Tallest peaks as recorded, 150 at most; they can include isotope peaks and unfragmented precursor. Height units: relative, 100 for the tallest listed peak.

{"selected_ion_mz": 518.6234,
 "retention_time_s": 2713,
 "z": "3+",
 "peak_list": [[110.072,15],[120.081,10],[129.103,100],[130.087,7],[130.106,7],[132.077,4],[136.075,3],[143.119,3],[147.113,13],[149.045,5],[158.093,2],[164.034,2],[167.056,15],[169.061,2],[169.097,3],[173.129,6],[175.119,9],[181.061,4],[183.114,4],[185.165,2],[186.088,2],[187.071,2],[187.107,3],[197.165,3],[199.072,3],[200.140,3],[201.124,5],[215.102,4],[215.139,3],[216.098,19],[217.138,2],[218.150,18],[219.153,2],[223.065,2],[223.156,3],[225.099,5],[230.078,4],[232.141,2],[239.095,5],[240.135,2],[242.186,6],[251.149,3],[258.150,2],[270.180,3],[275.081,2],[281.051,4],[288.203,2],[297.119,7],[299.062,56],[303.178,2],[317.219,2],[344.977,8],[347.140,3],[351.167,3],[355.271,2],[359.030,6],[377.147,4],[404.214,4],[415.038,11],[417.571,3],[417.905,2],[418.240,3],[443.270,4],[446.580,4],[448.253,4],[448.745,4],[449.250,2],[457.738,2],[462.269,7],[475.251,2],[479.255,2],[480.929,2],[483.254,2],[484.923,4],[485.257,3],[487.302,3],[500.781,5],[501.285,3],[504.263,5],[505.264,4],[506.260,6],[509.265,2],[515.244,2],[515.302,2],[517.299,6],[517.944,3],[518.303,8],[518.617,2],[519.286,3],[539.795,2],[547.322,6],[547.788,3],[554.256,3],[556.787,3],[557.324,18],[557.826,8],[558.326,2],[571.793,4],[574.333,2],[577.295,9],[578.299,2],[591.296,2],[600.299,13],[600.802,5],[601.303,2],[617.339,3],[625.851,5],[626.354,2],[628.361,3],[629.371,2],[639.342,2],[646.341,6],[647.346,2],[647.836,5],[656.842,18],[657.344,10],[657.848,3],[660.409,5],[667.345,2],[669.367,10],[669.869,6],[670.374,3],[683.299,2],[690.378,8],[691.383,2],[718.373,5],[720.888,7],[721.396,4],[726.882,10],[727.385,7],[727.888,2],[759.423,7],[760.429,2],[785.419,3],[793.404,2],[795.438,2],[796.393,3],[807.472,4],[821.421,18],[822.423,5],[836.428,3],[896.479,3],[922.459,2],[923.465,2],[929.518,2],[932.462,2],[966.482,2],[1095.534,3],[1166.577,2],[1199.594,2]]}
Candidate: IKLSTDHLELGEAK - confident
Modified residues: none
Elemental formula: C68H116N18O23
Bonds covered: 11 of 13
Protein: fructose-bisphosphate aldolase (Pden_1920, A1B3C0)
Protein positions: 208-221
Protein's organism: Paracoccus denitrificans
Observed mass: 1552.848 Da
Residues the ladder does not order: E9-L10, G11-E12
Fragment matches: 110.072 is imm H, 129.103 is y1-H2O+, 130.087 is y1-NH3+, 130.106 is y1-H2O+ iso1, 147.113 is y1+, 200.140 is y2-H2O+, 201.124 is y2-NH3+, 218.150 is y2+, 219.153 is y2+ iso1, 242.186 is b2+, 355.271 is b3+, 404.214 is y4+, 448.745 is y8++, 449.250 is y8++ iso1, 480.929 is y13+++, 506.260 is y9++, 556.787 is y10++, 591.296 is y11-H2O++, 600.299 is y11++, 600.802 is y11++ iso1, 601.303 is y11++ iso2, 646.341 is y6+, 647.346 is y6+ iso1, 647.836 is y12-H2O++, 656.842 is y12++, 657.344 is y12++ iso1, 657.848 is y12++ iso2, 720.888 is y13++, 721.396 is y13++ iso1, 759.423 is y7+, 760.429 is y7+ iso1, 795.438 is b7+, 896.479 is y8+, 1095.534 is y10-NH3+, 1199.594 is y11+

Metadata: Sample organism: Paracoccus denitrificans PD1222. Recorded for this sample: strain: PD1222; material: cells; time: mid-exponential phase; extract: SDS lysate, tryptic peptides (SP3). The proteins were cleaved with trypsin. Instrument = Q Exactive.